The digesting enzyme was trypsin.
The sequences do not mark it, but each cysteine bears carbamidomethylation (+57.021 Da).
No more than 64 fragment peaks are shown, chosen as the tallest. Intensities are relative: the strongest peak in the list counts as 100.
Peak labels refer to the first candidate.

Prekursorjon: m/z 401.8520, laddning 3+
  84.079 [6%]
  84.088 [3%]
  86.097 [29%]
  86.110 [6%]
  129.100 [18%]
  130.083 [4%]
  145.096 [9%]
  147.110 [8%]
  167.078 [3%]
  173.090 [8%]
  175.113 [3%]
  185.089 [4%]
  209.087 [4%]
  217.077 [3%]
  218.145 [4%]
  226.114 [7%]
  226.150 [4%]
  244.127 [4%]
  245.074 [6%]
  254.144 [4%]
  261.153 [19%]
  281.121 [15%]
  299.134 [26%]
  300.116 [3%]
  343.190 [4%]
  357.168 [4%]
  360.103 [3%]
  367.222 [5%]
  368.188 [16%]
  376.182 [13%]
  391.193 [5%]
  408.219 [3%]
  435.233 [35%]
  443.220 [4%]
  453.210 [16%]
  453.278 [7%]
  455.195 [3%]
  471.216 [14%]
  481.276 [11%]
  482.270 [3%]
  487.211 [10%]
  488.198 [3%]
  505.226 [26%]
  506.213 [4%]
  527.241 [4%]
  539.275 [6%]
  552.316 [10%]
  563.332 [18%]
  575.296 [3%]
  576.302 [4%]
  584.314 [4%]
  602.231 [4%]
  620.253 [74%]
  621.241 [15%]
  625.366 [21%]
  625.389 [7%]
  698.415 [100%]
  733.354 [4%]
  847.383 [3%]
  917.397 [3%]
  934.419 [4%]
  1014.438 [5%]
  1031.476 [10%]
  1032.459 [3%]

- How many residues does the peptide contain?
  It has 11 residues.

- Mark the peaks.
  261.15  y(2)
376.18  y(3)
505.23  y(4)
620.25  y(5)
847.38  y(7)
934.42  y(8)
1031.48  y(9)
173.09  b(2)
471.22  b(5)
584.31  b(6)
244.13  y(2)-NH3
487.21  y(4)-H2O
488.20  y(4)-NH3
602.23  y(5)-H2O
917.40  y(8)-NH3
1014.44  y(9)-NH3
453.21  b(5)-H2O
145.10  a(2)
299.13  internal-PSN
360.10  internal-DED
86.10  imm. L/I

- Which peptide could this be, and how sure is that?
  TAPSNIDEDNK
Reliability: 0.99
Alternative assignments: none

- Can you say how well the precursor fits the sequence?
  We calculate m/z 401.8544, so the error is -6.1 ppm.

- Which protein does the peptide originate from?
  Small ribosomal subunit protein uS3 (rpsC, P56010, Helicobacter pylori), residues 28 to 38.

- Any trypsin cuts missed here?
  The peptide contains none.

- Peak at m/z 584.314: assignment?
  The ion at m/z 584.314 is b(6), corresponding to the first 6 residues (TAPSNI), charge 1+.